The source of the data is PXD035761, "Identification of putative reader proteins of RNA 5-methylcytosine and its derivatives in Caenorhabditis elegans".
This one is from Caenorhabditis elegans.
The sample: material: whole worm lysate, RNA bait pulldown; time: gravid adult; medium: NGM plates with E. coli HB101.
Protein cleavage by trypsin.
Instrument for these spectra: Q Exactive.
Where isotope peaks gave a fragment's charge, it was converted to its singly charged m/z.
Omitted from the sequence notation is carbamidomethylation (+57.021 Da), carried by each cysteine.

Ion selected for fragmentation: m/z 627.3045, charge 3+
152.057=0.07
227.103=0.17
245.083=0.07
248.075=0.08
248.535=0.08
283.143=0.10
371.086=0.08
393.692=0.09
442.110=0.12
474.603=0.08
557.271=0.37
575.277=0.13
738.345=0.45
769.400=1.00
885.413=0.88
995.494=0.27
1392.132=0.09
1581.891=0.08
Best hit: TWRPLDPEFYT[Formyl]EAAR
Confidence: 0.35
Annotation:
b6	769.400
y7	885.413
y6	738.345
y5-H2O	557.271
b8	995.494
int(PE)	227.103
y5	575.277